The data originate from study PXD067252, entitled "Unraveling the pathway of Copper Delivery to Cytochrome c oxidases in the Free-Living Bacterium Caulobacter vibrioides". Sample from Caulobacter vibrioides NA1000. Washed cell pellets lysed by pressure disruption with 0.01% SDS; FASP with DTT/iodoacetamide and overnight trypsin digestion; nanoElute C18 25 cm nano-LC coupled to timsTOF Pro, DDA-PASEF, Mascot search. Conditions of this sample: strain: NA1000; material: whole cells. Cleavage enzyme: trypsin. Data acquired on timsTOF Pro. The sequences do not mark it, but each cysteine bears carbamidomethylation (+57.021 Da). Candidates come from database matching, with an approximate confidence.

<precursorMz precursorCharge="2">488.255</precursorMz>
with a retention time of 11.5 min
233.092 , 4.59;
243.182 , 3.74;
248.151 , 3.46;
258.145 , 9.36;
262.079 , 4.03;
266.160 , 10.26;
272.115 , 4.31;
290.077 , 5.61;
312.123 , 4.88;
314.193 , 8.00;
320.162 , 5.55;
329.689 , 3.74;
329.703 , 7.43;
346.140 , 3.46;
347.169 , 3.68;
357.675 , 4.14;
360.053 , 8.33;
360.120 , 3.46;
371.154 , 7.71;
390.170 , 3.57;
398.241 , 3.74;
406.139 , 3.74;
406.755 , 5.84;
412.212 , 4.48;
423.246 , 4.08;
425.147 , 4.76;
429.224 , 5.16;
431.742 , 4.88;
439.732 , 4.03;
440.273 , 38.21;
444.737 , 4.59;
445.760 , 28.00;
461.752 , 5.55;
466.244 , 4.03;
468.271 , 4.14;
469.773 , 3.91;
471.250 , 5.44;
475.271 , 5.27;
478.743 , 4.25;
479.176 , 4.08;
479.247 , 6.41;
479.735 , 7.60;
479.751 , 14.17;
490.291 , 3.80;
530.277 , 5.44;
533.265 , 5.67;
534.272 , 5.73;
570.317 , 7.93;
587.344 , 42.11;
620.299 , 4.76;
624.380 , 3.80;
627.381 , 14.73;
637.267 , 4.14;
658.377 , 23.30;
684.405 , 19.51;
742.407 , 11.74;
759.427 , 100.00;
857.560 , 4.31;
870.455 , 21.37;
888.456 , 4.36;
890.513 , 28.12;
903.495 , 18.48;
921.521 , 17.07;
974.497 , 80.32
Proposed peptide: SETAFHKR (very strong)
Mods: none | Theoretical neutral mass: 974.4934 Da | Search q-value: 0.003 | Protein match: Pyruvate dehydrogenase E1 component subunit alpha (pdhA, A0A0H3C8U6) | Taxon: Caulobacter vibrioides | Cleavage: one end was not made by the enzyme | Residues the ladder does not order: H6-R8
Annotation:
int TAF 320.162
y5^2 329.689
b4-H2O 371.154
y3-NH3 423.246
y3 440.273
y7^2 444.737
precursor-H2O^2 479.247
precursor-NH3^2 479.735
y4-NH3 570.317
y4 587.344
y5 658.377
y6-NH3 742.407
y6 759.427
y7-H2O 870.455
y7 888.456